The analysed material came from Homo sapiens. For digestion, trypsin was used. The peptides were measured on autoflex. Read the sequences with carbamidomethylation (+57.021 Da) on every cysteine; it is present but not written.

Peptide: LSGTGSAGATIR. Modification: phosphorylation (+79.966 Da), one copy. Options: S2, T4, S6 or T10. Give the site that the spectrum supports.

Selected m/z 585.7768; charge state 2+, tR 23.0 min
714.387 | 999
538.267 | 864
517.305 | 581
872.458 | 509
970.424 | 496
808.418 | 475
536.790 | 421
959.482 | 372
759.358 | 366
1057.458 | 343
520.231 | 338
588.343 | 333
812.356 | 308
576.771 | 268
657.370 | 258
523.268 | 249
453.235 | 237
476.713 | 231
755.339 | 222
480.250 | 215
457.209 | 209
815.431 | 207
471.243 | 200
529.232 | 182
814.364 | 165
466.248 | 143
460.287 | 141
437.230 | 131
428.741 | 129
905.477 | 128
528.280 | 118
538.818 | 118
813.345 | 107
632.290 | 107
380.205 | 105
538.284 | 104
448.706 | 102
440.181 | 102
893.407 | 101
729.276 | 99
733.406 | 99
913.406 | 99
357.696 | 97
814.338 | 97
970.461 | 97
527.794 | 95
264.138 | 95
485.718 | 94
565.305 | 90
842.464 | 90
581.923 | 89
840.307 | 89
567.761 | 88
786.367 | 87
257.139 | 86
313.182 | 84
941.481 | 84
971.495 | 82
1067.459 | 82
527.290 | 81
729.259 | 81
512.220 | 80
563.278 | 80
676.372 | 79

The site that agrees with y(7) at 755.339 and y(8) at 812.356 is S6 and not T4. Compatible with y(7) at 755.339, y(8) at 812.356 and y(10) at 970.424: S6. Not compatible: S2. The fragment evidence, y(4) at 460.287, y(5) at 517.305 and y(6) at 588.343, agrees with S6 but not with T10. The site turns out to be S6: LSGTGS[+79.9663]AGATIR.

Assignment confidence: high
Explained peaks: 357.696: y(8)-H3PO4(2+); 457.209: y(9)(2+); 460.287: y(4); 476.713: y(10)-H2O(2+); 480.250: y(11)-H3PO4(2+); 485.718: y(10)(2+); 517.305: y(5); 520.231: y(11)-H2O(2+); 529.232: y(11)(2+); 536.790: p-H3PO4(2+); 576.771: p-H2O(2+); 588.343: y(6); 714.387: y(8)-H3PO4; 755.339: y(7); 812.356: y(8); 815.431: y(9)-H3PO4; 872.458: y(10)-H3PO4; 913.406: y(9); 959.482: y(11)-H3PO4; 970.424: y(10); 1057.458: y(11)